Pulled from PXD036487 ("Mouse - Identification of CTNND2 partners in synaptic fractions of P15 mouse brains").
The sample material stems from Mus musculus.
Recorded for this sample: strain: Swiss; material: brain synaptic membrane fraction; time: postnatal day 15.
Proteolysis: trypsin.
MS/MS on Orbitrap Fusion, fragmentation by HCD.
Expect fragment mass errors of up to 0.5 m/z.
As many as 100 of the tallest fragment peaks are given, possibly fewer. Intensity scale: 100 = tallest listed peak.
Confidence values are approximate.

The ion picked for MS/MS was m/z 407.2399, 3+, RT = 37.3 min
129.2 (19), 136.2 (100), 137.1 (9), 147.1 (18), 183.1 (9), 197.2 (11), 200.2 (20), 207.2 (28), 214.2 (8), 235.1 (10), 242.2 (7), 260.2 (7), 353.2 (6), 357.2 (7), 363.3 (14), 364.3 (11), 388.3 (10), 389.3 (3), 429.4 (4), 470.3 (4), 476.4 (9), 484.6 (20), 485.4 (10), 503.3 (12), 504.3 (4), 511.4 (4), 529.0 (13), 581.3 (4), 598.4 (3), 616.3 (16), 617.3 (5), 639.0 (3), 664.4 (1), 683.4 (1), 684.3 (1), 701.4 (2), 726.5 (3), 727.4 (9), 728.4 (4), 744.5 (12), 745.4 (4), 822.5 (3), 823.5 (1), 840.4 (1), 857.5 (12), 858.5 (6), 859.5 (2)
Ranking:
  YAQIQLDKLK (prob. 0.99)
Calculated monoisotopic mass: 1218.6972 Da; Explained intensity: 75%; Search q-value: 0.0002; Organism: Mus musculus
Peak assignments:
* 136.2 = immonium Y
* 207.2 = a2+
* 484.6 = y8-H2O++
* 129.2 = y1-H2O+
* 147.1 = y1+
* 616.3 = y5+
* 363.3 = b3+
* 529.0 = y9++
* 503.3 = y4+
* 744.5 = y6+
* 857.5 = y7+
* 235.1 = b2+
* 388.3 = y3+
* 727.4 = y6-NH3+
* 476.4 = b4+
* 242.2 = y2-H2O+
* 260.2 = y2+
* 858.5 = y7+ isotope
* 617.3 = y5+ isotope
* 429.4 = y7++
* 745.4 = y6+ isotope
* 728.4 = y6-NH3+ isotope
* 504.3 = y4+ isotope
* 389.3 = y3+ isotope
* 598.4 = y5-H2O+
* 726.5 = y6-H2O+